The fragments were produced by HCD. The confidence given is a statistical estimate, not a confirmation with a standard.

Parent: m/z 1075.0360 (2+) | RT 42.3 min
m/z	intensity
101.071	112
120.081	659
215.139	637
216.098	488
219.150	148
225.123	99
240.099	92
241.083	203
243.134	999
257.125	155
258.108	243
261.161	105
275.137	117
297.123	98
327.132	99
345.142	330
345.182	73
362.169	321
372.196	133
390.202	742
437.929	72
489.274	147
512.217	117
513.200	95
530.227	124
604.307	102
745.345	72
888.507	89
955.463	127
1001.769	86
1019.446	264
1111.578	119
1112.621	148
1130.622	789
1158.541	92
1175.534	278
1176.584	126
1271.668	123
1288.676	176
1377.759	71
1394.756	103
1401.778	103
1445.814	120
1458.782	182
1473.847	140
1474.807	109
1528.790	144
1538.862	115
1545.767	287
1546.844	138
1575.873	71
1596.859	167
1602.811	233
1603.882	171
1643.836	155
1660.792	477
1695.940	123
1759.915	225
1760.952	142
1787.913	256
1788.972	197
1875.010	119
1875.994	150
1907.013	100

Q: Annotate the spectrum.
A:
- 275.137: y2
- 362.169: y3
- 1019.446: y9
- 1175.534: y10
- 1545.767: y14
- 1660.792: y15
- 243.134: b2
- 390.202: b3
- 489.274: b4
- 604.307: b5
- 1130.622: b10
- 1602.811: b14
- 1787.913: b16
- 257.125: y2-H2O
- 258.108: y2-NH3
- 345.142: y3-NH3
- 530.227: y5-NH3
- 1158.541: y10-NH3
- 225.123: b2-H2O
- 372.196: b3-H2O
- 1112.621: b10-H2O
- 215.139: a2
- 1759.915: a16
- 216.098: int QS
- 261.161: int LF
- 101.071: immonium Q
- 120.081: immonium F

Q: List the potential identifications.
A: ELFVDSGLLRPM[+15.9949]VEGQSQQ
Reliability: 0.99

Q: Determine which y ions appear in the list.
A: y2, y3, y9, y10, y14 and y15.

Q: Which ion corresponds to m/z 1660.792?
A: The identity of the m/z 1660.792 peak is y15: the last 15 residues (DSGLLRPMVEGQSQQ), charge 1+.

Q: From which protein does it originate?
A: Thyroglobulin (TG, P01266), residues 414 to 432.

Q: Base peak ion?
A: m/z 243.134 represents b2, namely the first 2 residues (EL), charge 1+.